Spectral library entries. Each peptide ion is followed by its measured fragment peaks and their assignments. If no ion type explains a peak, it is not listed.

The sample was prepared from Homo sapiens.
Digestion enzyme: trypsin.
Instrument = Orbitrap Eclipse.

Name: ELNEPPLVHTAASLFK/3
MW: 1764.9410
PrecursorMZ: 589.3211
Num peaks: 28
215.139 19 a2
216.098 3 internal NE-CO
225.123 6 b2-H2O
226.082 5 internal NE-H2O
243.134 6 b2
244.093 11 internal NE
294.181 4 y2
339.166 17 b3-H2O
357.177 3 b3
407.265 2 y3
437.743 4 y8²⁺
468.209 7 b4-H2O
486.219 2 b4
508.612 2 y14³⁺
592.345 17 y11²⁺
631.866 3 y12-H2O²⁺
640.872 100 y12²⁺
696.387 9 y13-H2O²⁺
705.393 3 y13²⁺
705.894 4 y13²⁺ 13C
737.419 4 y7
753.902 2 y14-NH3²⁺
762.414 11 y14²⁺
762.915 13 y14²⁺ 13C
874.477 8 y8
973.545 2 y9
1183.682 5 y11
1280.735 2 y12
Est. probability: 0.99